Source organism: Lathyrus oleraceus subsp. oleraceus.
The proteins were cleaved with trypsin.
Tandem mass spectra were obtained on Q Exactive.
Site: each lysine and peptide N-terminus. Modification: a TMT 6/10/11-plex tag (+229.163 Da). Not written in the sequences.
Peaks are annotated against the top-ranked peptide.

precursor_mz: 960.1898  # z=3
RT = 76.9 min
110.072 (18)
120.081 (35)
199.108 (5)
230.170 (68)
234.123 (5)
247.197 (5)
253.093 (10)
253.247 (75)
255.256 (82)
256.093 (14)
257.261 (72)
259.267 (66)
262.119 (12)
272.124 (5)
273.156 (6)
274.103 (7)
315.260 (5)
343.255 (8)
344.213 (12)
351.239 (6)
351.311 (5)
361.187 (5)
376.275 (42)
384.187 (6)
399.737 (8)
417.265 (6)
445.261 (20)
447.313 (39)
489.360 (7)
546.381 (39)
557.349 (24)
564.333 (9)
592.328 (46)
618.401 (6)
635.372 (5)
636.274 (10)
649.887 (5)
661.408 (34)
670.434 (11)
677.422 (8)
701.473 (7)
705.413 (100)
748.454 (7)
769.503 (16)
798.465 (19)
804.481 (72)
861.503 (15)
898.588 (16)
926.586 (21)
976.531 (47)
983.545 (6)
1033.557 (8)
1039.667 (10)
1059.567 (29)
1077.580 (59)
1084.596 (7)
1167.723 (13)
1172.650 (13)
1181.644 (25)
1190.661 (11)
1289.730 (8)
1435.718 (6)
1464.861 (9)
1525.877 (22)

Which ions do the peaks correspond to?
{"376.275": "y1", "447.313": "y2", "546.381": "y3", "661.408": "y4", "798.465": "y5", "399.737": "y5++", "983.545": "y7", "1084.596": "y8", "1181.644": "y9", "344.213": "b1", "445.261": "b2", "592.328": "b3", "705.413": "b4", "804.481": "b5", "861.503": "b6", "976.531": "b7", "1077.580": "b8", "1190.661": "b9", "1289.730": "b10", "1059.567": "b8-H2O", "1172.650": "b9-H2O", "417.265": "a2", "564.333": "a3", "677.422": "a4", "199.108": "internal-PT", "234.123": "internal-FN-CO", "253.093": "internal-HD", "256.093": "internal-GDT-H2O", "262.119": "internal-FN", "272.124": "internal-VGD", "274.103": "internal-GDT", "361.187": "internal-VFN", "384.187": "internal-PTGQ", "636.274": "internal-PTGQHD", "110.072": "imm. H", "120.081": "imm. F", "230.170": "cleaved tag"}

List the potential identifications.
NTFLVGDTLVFNFPTGQHDVAK, 99%

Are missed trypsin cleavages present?
Missed cleavages: none.

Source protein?
Phytocyanin domain-containing protein (KIW84_041309, A0A9D5ARE5, Pisum sativum), residues 53 to 74.

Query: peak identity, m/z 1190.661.
The signal at m/z 1190.661 is annotated b9: the first 9 residues (NTFLVGDTL), charge 1+.